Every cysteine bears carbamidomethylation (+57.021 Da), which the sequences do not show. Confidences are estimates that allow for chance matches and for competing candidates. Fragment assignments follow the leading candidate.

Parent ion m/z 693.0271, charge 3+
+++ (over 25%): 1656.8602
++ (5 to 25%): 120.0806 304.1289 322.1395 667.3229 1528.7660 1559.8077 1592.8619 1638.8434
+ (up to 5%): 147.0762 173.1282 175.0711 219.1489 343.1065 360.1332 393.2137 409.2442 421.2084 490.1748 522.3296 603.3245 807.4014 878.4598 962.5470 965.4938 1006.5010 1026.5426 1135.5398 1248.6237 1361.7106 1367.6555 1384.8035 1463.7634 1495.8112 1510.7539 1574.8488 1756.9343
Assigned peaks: {"Imm-F": 120.08, "a2": 147.08, "b2": 175.07, "b3-H2O": 304.13, "b3": 322.14, "a4": 393.21, "internal-PPTL": 409.24, "b4": 421.21, "internal-PPTLI": 522.33, "y6": 807.40, "y15++": 878.46, "y8": 1006.50, "y9": 1135.54, "y10": 1248.62, "y11": 1361.71, "y13-CH4SO": 1495.81, "y13": 1559.81, "y14-CH4SO": 1592.86, "y14-H2O": 1638.84, "y14": 1656.86}
Call: SSFVPPTLIEQADEM[+15.9949]IRK [almost certain, 99%]
Modifications: oxidation on M15; Molecular formula: C91H149N23O30S; Error: +1.6 ppm; Bond coverage: 9 of 17; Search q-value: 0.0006; Source protein: Cell division cycle 5-like protein (LOC107784858, A0AC58TYD5); Location: 561-578; Neutral mass: 2076.059 Da

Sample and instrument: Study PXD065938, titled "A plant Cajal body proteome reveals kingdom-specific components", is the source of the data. The sample derives from Nicotiana benthamiana. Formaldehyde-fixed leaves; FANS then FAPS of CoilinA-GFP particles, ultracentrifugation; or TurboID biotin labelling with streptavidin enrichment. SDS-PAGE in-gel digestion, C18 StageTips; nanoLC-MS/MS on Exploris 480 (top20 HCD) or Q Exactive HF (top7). Digestion: trypsin. Note that fragments of known charge are reported as if singly charged.